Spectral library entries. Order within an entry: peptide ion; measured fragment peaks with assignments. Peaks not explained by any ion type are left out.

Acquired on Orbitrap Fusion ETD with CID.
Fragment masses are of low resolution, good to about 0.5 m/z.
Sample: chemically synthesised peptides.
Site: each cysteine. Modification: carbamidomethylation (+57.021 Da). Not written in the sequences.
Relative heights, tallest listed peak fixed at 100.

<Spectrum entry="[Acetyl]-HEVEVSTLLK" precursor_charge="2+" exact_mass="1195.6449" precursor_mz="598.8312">
<m_z>180.04 260.09 309.05 373.17 408.15 474.21 537.16 544.24 561.32 589.58 636.20 660.35 661.28 723.34 789.39 790.36 806.27 888.50 889.46 919.33 937.40 999.46 1017.46 1018.46 1050.43</m_z>
<rel_int>8 4 19 5 12 4 13 6 8 100 5 11 4 4 29 7 4 30 9 6 6 3 54 18 6</rel_int>
<assignment>"b1" "y2" "b2" "y3" "b3" "y4" "b4" "y5-17" "y5" "p-18(2+)" "b5" "y6" "y6 13C" "b6" "y7" "y7 13C" "b7-18" "y8" "y8 13C" "b8-18" "b8" "y9-18" "y9" "y9 13C" "b9"</assignment>
</Spectrum>
Confidence: very likely, 85%